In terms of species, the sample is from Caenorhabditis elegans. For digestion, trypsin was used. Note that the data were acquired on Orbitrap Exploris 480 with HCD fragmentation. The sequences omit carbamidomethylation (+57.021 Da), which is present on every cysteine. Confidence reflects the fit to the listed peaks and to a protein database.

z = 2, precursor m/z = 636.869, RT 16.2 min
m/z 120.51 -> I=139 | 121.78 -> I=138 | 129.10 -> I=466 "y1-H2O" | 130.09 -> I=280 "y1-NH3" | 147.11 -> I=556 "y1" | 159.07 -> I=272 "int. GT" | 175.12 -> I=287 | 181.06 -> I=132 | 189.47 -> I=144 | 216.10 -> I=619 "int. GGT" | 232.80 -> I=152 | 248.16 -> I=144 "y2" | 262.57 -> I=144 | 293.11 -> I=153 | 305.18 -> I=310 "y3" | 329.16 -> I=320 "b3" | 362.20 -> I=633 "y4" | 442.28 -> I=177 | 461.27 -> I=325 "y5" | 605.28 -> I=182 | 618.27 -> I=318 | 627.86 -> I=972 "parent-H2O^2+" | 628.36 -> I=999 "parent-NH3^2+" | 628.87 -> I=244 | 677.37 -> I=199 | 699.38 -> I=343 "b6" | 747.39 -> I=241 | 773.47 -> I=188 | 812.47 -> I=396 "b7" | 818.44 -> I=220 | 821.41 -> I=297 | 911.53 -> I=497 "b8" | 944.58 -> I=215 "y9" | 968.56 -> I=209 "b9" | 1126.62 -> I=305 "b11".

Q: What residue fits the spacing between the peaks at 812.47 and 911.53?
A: For a gap of 99.06, the match is valine (V), with residue mass 99.07.

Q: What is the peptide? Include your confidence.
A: {"RGDKIEIVGGTK": 0.99}

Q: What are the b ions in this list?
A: b3, b6, b7, b8, b9 and b11.

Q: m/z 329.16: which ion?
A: The peak at m/z 329.16 is b3: the first 3 residues (RGD), charge 1+.

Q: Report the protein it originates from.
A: Elongation factor Tu, mitochondrial (tufm-1, G5ECM6), residues 281 to 292 (other genes whose proteins hold it: 1).